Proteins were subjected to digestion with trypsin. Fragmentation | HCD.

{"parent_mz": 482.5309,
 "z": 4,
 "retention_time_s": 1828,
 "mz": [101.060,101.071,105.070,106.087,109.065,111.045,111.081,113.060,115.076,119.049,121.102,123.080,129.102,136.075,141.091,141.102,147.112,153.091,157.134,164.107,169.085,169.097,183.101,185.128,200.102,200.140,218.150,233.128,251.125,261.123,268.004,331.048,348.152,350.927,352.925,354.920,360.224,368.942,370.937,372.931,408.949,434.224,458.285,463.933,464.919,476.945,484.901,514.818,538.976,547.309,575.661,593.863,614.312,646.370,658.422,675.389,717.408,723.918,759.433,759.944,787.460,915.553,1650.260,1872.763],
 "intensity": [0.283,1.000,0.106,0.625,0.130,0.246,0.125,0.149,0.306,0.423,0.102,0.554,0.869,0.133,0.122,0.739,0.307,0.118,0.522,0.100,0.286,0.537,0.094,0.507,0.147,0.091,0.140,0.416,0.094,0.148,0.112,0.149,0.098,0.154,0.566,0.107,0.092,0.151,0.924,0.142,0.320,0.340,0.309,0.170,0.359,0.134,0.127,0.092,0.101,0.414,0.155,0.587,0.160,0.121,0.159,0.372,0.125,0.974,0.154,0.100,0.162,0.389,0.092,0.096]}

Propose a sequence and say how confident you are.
{"LAQPAPYSAIKEAVKAAAK": "high"}

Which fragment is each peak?
* 101.071 = Imm-Q
* 129.102 = y1-H2O
* 136.075 = Imm-Y
* 147.112 = y1
* 157.134 = a2
* 185.128 = b2
* 200.140 = y2-H2O
* 218.150 = y2
* 348.152 = int(PYS)
* 360.224 = y4
* 458.285 = y9^2+
* 514.818 = y10^2+
* 538.976 = y16^3+
* 593.863 = y12^2+
* 658.422 = y7
* 675.389 = y13^2+
* 723.918 = y14^2+
* 759.433 = y15^2+
* 787.460 = y8
* 915.553 = y9

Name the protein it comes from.
Glyceraldehyde-3-phosphate dehydrogenase, testis-specific (GAPDHS, O14556), residues 321 to 339.

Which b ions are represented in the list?
b2.

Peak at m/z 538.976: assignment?
At m/z 538.976: y16^3+, corresponding to the last 16 residues (PAPYSAIKEAVKAAAK), charge 3+.